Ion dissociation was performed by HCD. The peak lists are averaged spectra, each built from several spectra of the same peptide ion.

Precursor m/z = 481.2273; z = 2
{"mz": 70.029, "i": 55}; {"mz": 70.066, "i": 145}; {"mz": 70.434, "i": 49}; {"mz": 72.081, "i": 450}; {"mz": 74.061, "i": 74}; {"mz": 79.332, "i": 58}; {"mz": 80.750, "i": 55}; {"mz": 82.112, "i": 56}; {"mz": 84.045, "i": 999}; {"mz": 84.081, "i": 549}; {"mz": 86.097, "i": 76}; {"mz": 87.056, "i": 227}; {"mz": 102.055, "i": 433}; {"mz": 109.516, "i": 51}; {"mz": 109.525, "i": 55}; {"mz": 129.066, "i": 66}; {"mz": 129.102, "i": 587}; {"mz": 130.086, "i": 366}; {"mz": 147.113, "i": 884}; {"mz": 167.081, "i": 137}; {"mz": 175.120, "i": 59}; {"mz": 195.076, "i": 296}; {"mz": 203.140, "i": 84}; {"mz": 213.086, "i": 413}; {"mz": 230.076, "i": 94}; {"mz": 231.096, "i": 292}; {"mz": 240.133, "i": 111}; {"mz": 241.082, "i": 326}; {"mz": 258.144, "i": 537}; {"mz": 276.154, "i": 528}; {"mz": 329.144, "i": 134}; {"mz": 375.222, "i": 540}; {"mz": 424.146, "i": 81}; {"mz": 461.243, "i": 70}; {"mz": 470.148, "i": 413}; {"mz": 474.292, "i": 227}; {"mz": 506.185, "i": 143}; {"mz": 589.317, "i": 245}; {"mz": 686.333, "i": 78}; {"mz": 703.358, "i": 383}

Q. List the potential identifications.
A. {"EENDVVEK": 0.99}

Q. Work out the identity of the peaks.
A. 72.081 imm. V; 84.045 imm. E-H2O; 84.081 imm. K-NH3; 87.056 imm. N; 102.055 a1; 129.102 y1-H2O; 130.086 y1-NH3; 147.113 y1; 230.076 internal ND; 231.096 a2; 241.082 b2-H2O; 258.144 y2-H2O; 276.154 y2; 329.144 internal NDV; 375.222 y3; 470.148 b4-H2O; 474.292 y4; 589.317 y5; 686.333 y6-NH3; 703.358 y6

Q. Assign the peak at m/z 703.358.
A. The ion at m/z 703.358 is y6, corresponding to the last 6 residues (NDVVEK), charge 1+.

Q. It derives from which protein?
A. Sorting nexin-8 (Snx8, Q8CFD4), residues 304 to 311.

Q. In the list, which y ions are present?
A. y1, y2, y3, y4, y5 and y6.